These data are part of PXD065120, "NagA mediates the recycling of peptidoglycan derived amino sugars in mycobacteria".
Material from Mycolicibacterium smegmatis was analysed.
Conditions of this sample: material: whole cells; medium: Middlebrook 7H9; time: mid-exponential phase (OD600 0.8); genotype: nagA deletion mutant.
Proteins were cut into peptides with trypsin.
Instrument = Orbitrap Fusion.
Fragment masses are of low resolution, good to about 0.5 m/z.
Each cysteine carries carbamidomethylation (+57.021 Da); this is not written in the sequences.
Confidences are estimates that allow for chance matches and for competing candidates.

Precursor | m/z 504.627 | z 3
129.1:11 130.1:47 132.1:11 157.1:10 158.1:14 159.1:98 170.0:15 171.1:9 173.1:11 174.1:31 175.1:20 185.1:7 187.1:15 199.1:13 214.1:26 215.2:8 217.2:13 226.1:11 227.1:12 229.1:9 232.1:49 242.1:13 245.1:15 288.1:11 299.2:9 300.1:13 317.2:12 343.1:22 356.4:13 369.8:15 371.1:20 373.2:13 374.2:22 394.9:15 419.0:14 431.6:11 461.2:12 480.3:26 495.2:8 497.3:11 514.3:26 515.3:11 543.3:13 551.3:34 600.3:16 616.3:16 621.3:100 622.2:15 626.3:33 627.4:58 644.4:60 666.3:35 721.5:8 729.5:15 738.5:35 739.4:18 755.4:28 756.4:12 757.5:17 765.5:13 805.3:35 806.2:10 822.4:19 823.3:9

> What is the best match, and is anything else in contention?
  TDRVATIQLNRPK - 99%

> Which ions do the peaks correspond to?
y4 at 514.3 | y5 at 627.4 | y6 at 755.4 | b2 at 217.2 | b3 at 373.2 | b3^2 at 187.1 | b5 at 543.3 | b6 at 644.4 | b7 at 757.5 | y1-H2O at 129.1 | y1-NH3 at 130.1 | y2-H2O at 226.1 | y2-NH3 at 227.1 | y4-NH3 at 497.3 | b2-H2O at 199.1 | y4 13C at 515.3 | y6 13C at 756.4

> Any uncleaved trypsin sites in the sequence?
Missed cleavage count: 1; located after R3.

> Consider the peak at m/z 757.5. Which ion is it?
For m/z 757.5, the assignment is b7: the first 7 residues (TDRVATI), charge 1+.

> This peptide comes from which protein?
Probable enoyl-CoA hydratase echA8 (MSMEG_5277, A0R2Y5), residues 12 to 24.